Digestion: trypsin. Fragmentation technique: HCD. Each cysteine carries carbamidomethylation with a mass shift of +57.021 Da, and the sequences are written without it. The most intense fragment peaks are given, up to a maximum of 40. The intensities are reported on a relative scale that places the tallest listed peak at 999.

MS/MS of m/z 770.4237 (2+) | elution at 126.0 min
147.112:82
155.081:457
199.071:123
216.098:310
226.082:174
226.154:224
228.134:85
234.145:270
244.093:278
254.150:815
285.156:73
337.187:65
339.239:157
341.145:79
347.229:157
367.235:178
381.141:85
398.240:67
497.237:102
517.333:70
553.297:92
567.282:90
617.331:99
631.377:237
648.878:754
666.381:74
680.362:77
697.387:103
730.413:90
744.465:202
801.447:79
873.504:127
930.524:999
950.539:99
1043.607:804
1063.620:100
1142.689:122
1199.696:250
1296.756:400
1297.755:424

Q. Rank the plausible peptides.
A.
  NEPGVLGEINGLISK: 0.99

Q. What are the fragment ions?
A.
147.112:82 [y(1)+]
155.081:457 [PG internal]
199.071:123 [?]
216.098:310 [a(2)+]
226.082:174 [b(2)-H2O+]
226.154:224 [?]
228.134:85 [IN internal]
234.145:270 [y(2)+]
244.093:278 [b(2)+]
254.150:815 [PGV internal]
285.156:73 [ING internal]
337.187:65 [?]
339.239:157 [?]
341.145:79 [b(3)+]
347.229:157 [y(3)+]
367.235:178 [PGVL internal]
381.141:85 [b(4)-NH3+]
398.240:67 [INGL internal]
497.237:102 [b(5)+]
517.333:70 [y(5)+]
553.297:92 [PGVLGE internal]
567.282:90 [?]
617.331:99 [?]
631.377:237 [y(6)+]
648.878:754 [y(13)++]
666.381:74 [?]
680.362:77 [?]
697.387:103 [?]
730.413:90 [?]
744.465:202 [y(7)+]
801.447:79 [?]
873.504:127 [y(8)+]
930.524:999 [y(9)+]
950.539:99 [?]
1043.607:804 [y(10)+]
1063.620:100 [?]
1142.689:122 [y(11)+]
1199.696:250 [y(12)+]
1296.756:400 [y(13)+]
1297.755:424 [y(13)+ isotope]

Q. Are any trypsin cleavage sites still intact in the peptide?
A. No missed cleavages.

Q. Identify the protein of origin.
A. D-3-phosphoglycerate dehydrogenase (B9G79_04795, A0A1Z3N641, Bdellovibrio bacteriovorus), residues 339 to 353; number of other genes with the same peptide: 2.

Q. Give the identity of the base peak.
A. m/z 930.524 is due to y(9)+, that is, the last 9 residues (GEINGLISK), charge 1+.

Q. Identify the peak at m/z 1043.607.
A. You are looking at y(10)+ at m/z 1043.607, which corresponds to the last 10 residues (LGEINGLISK), charge 1+.